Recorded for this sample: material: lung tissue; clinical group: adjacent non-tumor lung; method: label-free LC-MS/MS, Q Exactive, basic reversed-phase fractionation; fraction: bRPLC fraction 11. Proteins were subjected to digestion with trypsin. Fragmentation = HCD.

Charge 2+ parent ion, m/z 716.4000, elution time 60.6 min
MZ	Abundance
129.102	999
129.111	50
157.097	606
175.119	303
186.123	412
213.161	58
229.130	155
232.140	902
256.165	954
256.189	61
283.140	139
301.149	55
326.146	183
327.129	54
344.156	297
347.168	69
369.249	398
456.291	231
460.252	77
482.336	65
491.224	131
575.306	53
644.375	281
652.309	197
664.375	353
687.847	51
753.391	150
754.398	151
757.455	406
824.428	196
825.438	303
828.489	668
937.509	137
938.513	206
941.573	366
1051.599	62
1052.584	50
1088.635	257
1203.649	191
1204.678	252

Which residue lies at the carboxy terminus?
R, that is, arginine.

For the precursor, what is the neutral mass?
Neutral mass = 2 × (m/z − 1.00728) = 1430.785 Da.

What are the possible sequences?
(+43.01)-GKDFLALALLDGR (confidence 99%)

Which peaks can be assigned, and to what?
175.119 = y1, 229.130 = b2, 232.140 = y2, 256.165 = ALA internal, 326.146 = b3-H2O, 327.129 = b3-NH3, 344.156 = b3, 347.168 = y3, 369.249 = LALA internal, 460.252 = y4, 491.224 = b4, 644.375 = y6, 757.455 = y7, 828.489 = y8, 941.573 = y9, 1088.635 = y10

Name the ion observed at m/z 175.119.
m/z 175.119, ion y1, the last residue (R), charge 1+.

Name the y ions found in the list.
y1, y2, y3, y4, y6, y7, y8, y9 and y10.

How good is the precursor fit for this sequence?
Calculation gives m/z 716.4014, hence an error of -1.9 ppm.

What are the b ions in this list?
b2, b3 and b4.